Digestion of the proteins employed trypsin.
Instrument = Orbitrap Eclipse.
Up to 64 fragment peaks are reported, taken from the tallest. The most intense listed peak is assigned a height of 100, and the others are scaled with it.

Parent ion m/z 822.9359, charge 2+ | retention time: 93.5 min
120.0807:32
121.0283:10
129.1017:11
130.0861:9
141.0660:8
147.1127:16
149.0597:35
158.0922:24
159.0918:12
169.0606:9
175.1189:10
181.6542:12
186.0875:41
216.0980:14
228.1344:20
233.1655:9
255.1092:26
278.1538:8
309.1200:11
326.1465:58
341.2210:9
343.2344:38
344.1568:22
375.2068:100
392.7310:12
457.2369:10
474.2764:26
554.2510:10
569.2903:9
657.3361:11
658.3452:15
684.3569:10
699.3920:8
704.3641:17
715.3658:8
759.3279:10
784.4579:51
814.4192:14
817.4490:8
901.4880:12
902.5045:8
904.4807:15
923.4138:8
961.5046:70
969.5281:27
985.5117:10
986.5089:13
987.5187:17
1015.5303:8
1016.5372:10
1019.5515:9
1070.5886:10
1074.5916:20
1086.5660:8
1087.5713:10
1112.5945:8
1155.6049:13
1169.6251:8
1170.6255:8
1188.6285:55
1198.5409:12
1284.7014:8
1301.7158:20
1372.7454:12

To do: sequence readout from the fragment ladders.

In neutral form, the 2+ precursor at m/z 822.9359 has a mass of 1643.857 Da.

In the y series, reading runs from the C-terminus and begins at water plus a proton (19.018):
y1 147.1127: +128.0949 = K
y2 278.1538: +131.0411 = M
y3 375.2068: +97.0530 = P
y4 474.2764: +99.0696 = V
y6 704.3641: +230.0877 = possibly E + T (order not shown)
y7 817.4490: +113.0849 = L/I
y8 904.4807: +87.0317 = S
y9 961.5046: +57.0239 = G
y10 1074.5916: +113.0870 = L/I
y11 1188.6285: +114.0369 = N
y12 1301.7158: +113.0873 = L/I
y13 1372.7454: +71.0296 = A
From the last y ion up to MH+: 272.12 = residues not identified by this step

b ladder from the N-terminus, baseline proton = 1.007:
b2 186.0875: +185.0802 = possibly A + N, or G + Q (order not shown)
b4 344.1568: +158.0693 = possibly A + S, or G + T (order not shown)
b5 457.2369: +113.0801 = L/I

Between the cleavages of b 186.0875 and y 1372.7454, by the precursor mass: 87.04 = S

Sequence with mass gaps: {185.0802}SALNLGSL{230.0877}VPMK. Any L could be I.

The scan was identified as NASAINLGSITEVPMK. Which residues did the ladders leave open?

185.0802 = NA (calculated 185.080)
230.0877 = TE (calculated 230.090)
Total: 1643.855 Da calculated, 1643.857 Da from the precursor.

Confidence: almost certain
Annotated peaks: {"y3": 375.2068, "y9": 961.5046, "b4-H2O": 326.1465, "y11": 1188.6285, "b2": 186.0875, "b3-H2O": 255.1092, "y4": 474.2764, "a2": 158.0922, "b4": 344.1568, "y12": 1301.7158, "y10": 1074.5916, "internal IN": 228.1344, "y6": 704.3641, "y1": 147.1127, "y8": 904.4807, "prec-NH3(2+)": 814.4192, "y13": 1372.7454, "y1-H2O": 129.1017, "b5": 457.2369, "b2-NH3": 169.0606, "internal INL": 341.2210, "y1-NH3": 130.0861, "y11-H2O": 1170.6255, "y2": 278.1538, "y7": 817.4490}